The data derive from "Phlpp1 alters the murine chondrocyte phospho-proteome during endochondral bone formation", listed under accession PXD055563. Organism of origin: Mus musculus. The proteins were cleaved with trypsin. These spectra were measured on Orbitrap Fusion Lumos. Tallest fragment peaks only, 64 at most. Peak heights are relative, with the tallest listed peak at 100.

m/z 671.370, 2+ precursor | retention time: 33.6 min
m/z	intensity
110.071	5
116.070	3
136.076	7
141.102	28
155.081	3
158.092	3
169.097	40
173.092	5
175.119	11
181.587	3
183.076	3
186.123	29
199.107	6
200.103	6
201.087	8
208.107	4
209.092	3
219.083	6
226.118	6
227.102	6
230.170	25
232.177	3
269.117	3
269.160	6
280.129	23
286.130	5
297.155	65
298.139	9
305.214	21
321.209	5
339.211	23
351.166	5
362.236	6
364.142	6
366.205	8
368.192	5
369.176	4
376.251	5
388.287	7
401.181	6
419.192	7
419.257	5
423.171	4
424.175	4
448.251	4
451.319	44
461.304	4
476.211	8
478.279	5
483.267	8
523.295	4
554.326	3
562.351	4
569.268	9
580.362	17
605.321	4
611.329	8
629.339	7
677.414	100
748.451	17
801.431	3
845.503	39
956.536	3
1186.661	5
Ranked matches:
#1 EAPAQPAPEK[TMTpro] 99%
PTMs: a TMTpro tag on K10
Explained intensity: 51%
Bond coverage: 8 of 9
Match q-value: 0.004
Protein match: Splicing factor 3A subunit 2 (Sf3a2, G3UVU2)
Residues: 92-101
Taxon: Mus musculus
Order not fixed by the main ion series: E1-A2
Identified fragments: {"451.319": "y1", "580.362": "y2", "677.414": "y3", "748.451": "y4", "845.503": "y5", "201.087": "b2", "298.139": "b3", "369.176": "b4", "562.351": "y2-18", "956.536": "y6-17", "478.279": "y6-18^2+", "183.076": "b2-18", "280.129": "b3-18", "351.166": "b4-18", "173.092": "a2", "297.155": "PAQ internal", "368.192": "APAQ internal", "305.214": "intact tag"}